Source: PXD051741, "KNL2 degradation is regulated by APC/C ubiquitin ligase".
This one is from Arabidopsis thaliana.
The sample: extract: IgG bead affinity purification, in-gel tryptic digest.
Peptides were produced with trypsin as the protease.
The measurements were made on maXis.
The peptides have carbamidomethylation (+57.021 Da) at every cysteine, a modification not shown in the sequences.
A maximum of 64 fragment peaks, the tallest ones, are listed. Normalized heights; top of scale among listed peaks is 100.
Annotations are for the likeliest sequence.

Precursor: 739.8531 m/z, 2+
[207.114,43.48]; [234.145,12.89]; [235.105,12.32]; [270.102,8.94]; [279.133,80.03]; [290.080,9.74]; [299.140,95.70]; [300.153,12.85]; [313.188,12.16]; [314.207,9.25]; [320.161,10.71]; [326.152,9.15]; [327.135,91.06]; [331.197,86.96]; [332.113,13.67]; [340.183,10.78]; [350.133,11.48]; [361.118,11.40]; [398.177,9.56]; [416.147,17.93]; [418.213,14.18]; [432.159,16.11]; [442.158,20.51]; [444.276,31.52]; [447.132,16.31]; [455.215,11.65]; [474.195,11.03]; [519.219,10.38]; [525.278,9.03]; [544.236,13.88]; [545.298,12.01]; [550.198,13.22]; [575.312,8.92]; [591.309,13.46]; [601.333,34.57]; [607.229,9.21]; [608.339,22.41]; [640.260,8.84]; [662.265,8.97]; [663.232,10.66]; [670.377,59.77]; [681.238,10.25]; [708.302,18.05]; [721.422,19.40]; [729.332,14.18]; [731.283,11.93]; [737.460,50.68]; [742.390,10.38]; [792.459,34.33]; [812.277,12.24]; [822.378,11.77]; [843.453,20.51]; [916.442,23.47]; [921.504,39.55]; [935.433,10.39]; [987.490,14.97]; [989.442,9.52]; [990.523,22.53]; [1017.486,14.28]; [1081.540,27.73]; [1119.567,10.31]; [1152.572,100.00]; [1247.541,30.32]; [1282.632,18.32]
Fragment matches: 1152.572 -> y10, 299.140 -> a2, 327.135 -> b2, 921.504 -> y8, 792.459 -> y7, 1081.540 -> y9, 608.339 -> y5, 721.422 -> y6, 591.309 -> y5-NH3, 361.118 -> internal-ACE, 398.177 -> b3, 314.207 -> y3-NH3
Putative peptide: YYACEALYNIAK (confident)
PTMs: only the fixed ones; Theoretical neutral mass: 1477.6912 Da; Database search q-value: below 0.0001; Measured neutral mass: 1477.692 Da